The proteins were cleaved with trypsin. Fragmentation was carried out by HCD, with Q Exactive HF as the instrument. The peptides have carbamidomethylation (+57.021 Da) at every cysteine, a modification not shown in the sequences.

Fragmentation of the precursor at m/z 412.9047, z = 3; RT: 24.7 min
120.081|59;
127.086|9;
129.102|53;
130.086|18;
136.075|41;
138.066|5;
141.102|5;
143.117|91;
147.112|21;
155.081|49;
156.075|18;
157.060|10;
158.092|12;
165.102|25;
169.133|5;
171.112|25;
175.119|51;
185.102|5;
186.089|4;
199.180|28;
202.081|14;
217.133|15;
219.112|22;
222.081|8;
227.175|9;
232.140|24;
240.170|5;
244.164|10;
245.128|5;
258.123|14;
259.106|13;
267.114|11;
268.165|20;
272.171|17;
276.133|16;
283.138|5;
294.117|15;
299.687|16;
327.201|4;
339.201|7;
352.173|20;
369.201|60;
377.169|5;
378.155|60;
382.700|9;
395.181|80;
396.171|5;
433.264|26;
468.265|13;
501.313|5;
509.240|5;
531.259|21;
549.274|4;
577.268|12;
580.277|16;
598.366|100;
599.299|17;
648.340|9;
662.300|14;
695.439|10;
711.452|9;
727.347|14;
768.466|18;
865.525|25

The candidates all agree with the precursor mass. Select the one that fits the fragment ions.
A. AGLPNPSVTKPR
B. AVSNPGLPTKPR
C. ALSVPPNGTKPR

The peptide is AVSNPGLPTKPR (B). b and y ions that find a matching peak: 4 for A, 10 for B and 3 for C.

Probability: 99%
Fragment assignments: 143.12 (a2), 158.09 (y1-NH3), 171.11 (b2), 175.12 (y1), 268.17 (PGL internal), 272.17 (y2), 299.69 (y5++), 327.20 (PTK internal), 433.26 (y8++), 501.31 (y4), 509.24 (b6-NH3), 598.37 (y5), 711.45 (y6), 768.47 (y7), 865.53 (y8)